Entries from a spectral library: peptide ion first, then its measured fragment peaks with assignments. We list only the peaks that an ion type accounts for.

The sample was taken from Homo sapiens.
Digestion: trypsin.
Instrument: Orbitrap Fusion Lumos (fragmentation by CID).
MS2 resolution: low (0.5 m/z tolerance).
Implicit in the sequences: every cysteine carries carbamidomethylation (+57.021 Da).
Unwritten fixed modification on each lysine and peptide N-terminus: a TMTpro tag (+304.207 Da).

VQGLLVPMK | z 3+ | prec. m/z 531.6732
340.33; 705 = y3^2
389.72; 63 = y4^2
408.34; 249 = b5^2
451.26; 58 = y1
457.93; 999 = b6^2
506.25; 26 = b7^2
679.35; 519 = y3
680.36; 51 = y3+i
778.34; 24 = y4
815.47; 62 = b5
914.56; 257 = b6
915.60; 45 = b6+i
Confidence: almost certain, 99%

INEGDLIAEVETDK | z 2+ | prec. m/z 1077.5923
390.39; 60 = a1
418.40; 146 = b1
451.43; 450 = y1
532.39; 88 = b2
566.44; 119 = y2
661.33; 240 = b3
667.44; 306 = y3
718.43; 52 = b4
778.42; 77 = y4-H2O
796.45; 246 = y4
833.42; 790 = b5
834.52; 43 = b5+i
895.53; 425 = y5
896.61; 53 = y5+i
946.52; 404 = b6
1006.48; 61 = y6-H2O
1024.48; 325 = y6
1025.60; 44 = y6+i
1059.73; 999 = b7
1068.83; 470 = precursor-H2O^2
1095.69; 647 = y7
1130.70; 327 = b8
1208.75; 204 = y8
1259.73; 381 = b9
1322.04; 619 = y9
1358.81; 235 = b10
1359.77; 65 = b10+i
1436.74; 49 = y10
1487.88; 224 = b11
1488.80; 66 = b11+i
1493.93; 294 = y11
1588.86; 70 = b12
1622.81; 57 = y12
1703.86; 515 = b13
1704.77; 180 = b13+i
1736.86; 302 = y13
1737.79; 85 = y13+i
Confidence: almost certain, 99%

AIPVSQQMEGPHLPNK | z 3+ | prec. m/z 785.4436
376.41; 123 = b1
451.43; 378 = y1
452.34; 65 = y1+i
489.43; 239 = b2
565.35; 114 = y2
580.36; 130 = b8^2
598.45; 89 = y8^2
662.41; 999 = y3
663.48; 268 = y3+i
685.36; 118 = b4
775.52; 153 = y4
779.64; 101 = precursor-H2O^3
790.40; 280 = b12^2
835.68; 138 = y12^2
847.36; 894 = b13^2
943.47; 71 = b15-H2O^2
990.49; 117 = y15^2
991.57; 147 = y6-H2O
1288.71; 85 = b9
Confidence: almost certain, 99%

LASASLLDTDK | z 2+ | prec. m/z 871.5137
390.45; 100 = a1
418.41; 374 = b1
451.45; 860 = y1
452.31; 92 = y1+i
489.48; 293 = b2
566.48; 156 = y2
576.35; 165 = b3
629.43; 88 = b4-H2O
647.46; 281 = b4
667.42; 999 = y3
668.40; 63 = y3+i
734.41; 214 = b5
764.35; 63 = y4-H2O
782.47; 546 = y4
829.53; 217 = b6-H2O
847.55; 392 = b6
848.74; 74 = b6+i
862.68; 922 = precursor-H2O^2
895.64; 422 = y5
960.64; 442 = b7
1008.58; 188 = y6
1075.66; 883 = b8
1076.59; 146 = b8+i
1095.85; 485 = y7
1166.70; 185 = y8
1176.64; 84 = b9
1253.71; 382 = y9
1324.81; 479 = y10
1325.98; 90 = y10+i
Confidence: almost certain, 99%